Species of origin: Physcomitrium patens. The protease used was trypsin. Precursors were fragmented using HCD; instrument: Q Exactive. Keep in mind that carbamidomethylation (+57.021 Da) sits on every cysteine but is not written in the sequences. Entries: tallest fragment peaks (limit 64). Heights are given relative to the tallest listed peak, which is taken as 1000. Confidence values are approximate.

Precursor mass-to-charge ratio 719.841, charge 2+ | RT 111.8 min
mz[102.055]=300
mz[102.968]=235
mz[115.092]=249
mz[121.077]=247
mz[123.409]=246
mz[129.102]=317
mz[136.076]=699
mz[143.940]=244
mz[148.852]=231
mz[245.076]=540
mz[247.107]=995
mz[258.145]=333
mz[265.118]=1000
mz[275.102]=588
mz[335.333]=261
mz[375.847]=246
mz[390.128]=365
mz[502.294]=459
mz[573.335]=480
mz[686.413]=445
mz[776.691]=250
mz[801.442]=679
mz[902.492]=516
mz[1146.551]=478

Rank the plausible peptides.
EYDETDLANLQK - 0.99

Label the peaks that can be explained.
a1 102.055 | y1-H2O 129.102 | immonium Y 136.076 | internal DE 245.076 | y2-NH3 258.145 | a2 265.118 | b2-H2O 275.102 | b3-H2O 390.128 | y4 502.294 | y5 573.335 | y6 686.413 | y7 801.442 | y8 902.492 | y10 1146.551

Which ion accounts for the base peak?
The signal at m/z 265.118 corresponds to a2, namely the first 2 residues (EY), charge 1+, minus CO.

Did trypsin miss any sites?
Zero.

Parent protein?
Translation machinery associated TMA7 (PHYPA_028873, A0A2K1IG76), residues 21 to 32.

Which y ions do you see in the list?
y4, y5, y6, y7, y8 and y10.